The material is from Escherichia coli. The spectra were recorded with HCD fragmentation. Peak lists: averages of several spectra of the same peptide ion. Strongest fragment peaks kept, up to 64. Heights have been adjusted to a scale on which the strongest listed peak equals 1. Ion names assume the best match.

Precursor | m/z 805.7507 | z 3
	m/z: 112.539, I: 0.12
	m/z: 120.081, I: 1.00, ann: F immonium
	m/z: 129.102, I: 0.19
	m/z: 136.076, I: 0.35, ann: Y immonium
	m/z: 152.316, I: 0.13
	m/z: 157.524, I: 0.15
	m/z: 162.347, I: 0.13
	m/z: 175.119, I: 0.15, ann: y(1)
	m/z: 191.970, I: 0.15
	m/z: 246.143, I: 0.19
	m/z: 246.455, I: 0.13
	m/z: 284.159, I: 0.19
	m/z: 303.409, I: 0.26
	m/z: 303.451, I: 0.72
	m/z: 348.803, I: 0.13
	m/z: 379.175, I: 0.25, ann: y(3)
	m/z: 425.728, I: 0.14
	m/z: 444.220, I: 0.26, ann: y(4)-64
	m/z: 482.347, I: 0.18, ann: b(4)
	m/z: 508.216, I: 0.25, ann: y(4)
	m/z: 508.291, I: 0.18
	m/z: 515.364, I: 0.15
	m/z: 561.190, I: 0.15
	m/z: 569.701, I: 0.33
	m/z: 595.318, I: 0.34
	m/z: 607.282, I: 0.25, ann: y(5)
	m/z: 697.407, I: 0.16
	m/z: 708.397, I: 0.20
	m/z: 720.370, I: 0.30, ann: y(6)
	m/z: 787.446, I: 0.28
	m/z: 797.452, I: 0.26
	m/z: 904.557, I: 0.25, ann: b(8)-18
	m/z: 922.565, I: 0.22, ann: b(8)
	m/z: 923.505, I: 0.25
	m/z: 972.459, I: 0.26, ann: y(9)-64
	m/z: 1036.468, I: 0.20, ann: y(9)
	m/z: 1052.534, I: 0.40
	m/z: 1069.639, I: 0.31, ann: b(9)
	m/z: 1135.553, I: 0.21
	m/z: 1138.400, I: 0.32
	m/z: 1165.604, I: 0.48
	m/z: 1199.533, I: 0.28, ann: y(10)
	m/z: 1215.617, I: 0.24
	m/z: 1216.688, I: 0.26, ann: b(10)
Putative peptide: LRIVPELTFFYDNSLVEGM(ox)R
Estimated probability: 0.99
Modified residues: oxidation on M19
Explained intensity: 42%
Cleavages seen: 10 of 19
Species: Escherichia coli